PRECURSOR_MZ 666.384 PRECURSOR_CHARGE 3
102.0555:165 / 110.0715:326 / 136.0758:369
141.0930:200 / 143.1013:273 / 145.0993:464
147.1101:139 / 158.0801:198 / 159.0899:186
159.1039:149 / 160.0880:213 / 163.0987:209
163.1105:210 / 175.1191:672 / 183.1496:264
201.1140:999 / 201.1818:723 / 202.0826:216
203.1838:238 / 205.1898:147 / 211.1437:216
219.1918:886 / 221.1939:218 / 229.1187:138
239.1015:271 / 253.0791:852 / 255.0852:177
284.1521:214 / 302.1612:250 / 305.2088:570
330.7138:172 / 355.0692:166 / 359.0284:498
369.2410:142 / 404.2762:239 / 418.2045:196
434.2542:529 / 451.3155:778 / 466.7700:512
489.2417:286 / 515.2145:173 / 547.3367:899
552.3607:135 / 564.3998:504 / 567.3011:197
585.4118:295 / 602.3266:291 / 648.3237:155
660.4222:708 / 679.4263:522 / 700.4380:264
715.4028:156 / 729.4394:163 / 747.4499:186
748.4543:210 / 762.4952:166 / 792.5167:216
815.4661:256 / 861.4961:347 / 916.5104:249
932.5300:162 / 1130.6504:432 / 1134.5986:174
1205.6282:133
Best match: [iTRAQ8plex]-ELISNASDALDK[iTRAQ8plex]I, 0.99
Molecular formula: C73[13C]14H149N21[15N]2O29; Explained intensity: 23%; Cleavages seen: 10 of 12; Specificity: one end was not made by the enzyme; Order not shown by the fragments: S7-D8, K12-I13
Peak labels: 102.0555 imm(E) | 434.2542 b1 | 547.3367 b2 | 564.3998 y2 | 660.4222 b3 | 679.4263 y3 | 729.4394 b4-H2O | 747.4499 b4 | 792.5167 y4 | 861.4961 b5 | 932.5300 b6 | 1134.5986 b8 | 1205.6282 b9

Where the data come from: Organism of origin: Penaeus vannamei. Conditions of this sample: material: hepatopancreas; treatment: white spot syndrome virus infection; time: 12 h post infection. The sample was digested using trypsin. The instrument used was Q Exactive HF.